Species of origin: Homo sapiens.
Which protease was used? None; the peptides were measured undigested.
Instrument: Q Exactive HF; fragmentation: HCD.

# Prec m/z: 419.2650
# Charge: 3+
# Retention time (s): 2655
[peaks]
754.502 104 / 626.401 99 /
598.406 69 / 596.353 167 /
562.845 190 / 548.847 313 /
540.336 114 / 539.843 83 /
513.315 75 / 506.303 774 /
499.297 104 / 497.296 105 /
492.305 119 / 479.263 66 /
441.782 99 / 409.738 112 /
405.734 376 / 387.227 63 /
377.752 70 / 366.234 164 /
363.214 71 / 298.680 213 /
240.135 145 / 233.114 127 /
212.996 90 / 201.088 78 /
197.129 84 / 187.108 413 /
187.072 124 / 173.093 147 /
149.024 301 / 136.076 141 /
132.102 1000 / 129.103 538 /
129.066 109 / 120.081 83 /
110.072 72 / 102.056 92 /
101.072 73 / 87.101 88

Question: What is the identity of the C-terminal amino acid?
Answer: Leucine or isoleucine, written L/I.

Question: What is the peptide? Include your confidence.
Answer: REKVIKGAEIL, 99%

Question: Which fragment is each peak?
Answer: immonium E 102.056, y1+ 132.102, b6++ 377.752, b8++ 441.782, b9-H2O++ 497.296, b9++ 506.303, b4+ 513.315, b10++ 562.845, a5+ 598.406, b5+ 626.401, b6+ 754.502

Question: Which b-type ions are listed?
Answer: b4, b5, b6, b8, b9 and b10.

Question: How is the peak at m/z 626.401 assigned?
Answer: m/z 626.401 = b5+; the first 5 residues (REKVI), charge 1+.